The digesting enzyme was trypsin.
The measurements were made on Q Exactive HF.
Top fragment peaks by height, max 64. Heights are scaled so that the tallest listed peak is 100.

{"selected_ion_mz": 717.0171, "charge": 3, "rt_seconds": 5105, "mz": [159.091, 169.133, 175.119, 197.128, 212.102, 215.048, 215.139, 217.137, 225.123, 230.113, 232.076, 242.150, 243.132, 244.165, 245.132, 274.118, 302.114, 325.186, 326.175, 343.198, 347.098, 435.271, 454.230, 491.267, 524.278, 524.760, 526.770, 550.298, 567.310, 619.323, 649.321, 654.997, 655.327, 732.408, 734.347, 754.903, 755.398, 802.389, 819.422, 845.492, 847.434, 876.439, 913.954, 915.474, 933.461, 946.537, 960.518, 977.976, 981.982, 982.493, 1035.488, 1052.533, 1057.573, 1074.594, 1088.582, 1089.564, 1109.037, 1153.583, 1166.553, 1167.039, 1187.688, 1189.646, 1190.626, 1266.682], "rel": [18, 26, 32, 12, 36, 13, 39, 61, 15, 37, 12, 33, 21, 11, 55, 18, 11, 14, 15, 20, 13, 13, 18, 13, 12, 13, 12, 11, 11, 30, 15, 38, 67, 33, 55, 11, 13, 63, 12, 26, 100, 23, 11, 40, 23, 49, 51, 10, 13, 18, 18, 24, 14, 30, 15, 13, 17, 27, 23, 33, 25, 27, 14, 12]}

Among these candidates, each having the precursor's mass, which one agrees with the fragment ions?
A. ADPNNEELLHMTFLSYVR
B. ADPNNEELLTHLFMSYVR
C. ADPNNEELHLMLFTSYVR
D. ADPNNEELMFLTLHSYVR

B

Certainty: confident, 99%
Peak annotations:
y1	175.12
y4	524.28
y8++	526.77
y16+++	655.00
y5	655.33
y12++	754.90
y12++ M+1	755.40
y6	802.39
y13++	819.42
y14++	876.44
y7	915.47
y15++	933.46
y16++	981.98
y8	1052.53
y9	1153.58